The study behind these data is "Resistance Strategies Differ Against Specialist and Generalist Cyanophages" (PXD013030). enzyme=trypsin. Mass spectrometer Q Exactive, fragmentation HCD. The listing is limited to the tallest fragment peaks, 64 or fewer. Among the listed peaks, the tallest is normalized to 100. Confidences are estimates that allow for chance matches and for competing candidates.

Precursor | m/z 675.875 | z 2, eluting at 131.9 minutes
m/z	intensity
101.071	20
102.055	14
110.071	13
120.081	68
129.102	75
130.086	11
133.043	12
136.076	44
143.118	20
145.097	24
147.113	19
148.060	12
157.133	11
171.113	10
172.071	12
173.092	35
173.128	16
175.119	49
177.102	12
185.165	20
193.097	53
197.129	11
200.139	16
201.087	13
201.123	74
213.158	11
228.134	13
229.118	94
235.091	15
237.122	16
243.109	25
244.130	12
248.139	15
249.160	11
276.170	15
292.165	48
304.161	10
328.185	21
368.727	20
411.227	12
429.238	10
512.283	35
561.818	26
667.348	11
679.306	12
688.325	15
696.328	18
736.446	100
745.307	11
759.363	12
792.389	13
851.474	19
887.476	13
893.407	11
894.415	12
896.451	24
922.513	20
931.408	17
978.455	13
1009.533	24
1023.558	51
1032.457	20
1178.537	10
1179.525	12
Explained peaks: 110.07 imm(H), 175.12 y1, 201.12 a2, 229.12 b2, 328.19 b3, 368.73 y6^2, 411.23 b4-18, 429.24 b4, 512.28 y9^2, 561.82 y10^2, 736.45 y6, 851.47 y7, 922.51 y8, 1023.56 y9
Assignment: DLVTADPHTLIR, probability 99%
Monoisotopic mass: 1349.7303 Da
Intensity explained: 36%
Backbone bonds with an ion: 6 of 11
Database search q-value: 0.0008